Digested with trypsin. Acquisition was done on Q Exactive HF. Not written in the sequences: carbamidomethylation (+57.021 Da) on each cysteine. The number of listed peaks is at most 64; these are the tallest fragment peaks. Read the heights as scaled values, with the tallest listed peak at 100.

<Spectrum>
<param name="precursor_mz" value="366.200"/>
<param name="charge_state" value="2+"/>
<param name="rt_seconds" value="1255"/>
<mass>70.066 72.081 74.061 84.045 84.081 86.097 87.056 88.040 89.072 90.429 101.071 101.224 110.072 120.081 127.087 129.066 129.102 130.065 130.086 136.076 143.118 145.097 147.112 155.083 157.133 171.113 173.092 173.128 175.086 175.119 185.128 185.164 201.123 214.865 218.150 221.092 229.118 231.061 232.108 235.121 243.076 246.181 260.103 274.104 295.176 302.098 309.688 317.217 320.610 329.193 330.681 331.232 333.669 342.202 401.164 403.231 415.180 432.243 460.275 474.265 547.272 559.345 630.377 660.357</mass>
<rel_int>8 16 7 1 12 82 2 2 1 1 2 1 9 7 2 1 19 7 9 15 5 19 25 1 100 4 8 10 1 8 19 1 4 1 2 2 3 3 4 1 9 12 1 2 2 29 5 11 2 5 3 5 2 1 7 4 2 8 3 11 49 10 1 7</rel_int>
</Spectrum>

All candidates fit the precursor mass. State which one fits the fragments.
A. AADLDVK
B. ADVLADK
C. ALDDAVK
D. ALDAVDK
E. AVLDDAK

C, peptide ALDDAVK. Matching b and y ions: 4 for A, 3 for B, 9 for C, 6 for D and 5 for E.

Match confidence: secure
Assignments:
72.081	immonium V
84.081	immonium K-NH3
86.097	immonium L/I
88.040	immonium D
129.102	y1-H2O
130.086	y1-NH3
143.118	AV-CO internal
147.112	y1
157.133	a2
171.113	AV internal
185.128	b2
201.123	LD-CO internal
229.118	LD internal
231.061	DD internal
246.181	y2
302.098	DDA internal
317.217	y3
330.681	y6^2
401.164	DDAV internal
415.180	b4
432.243	y4
547.272	y5
660.357	y6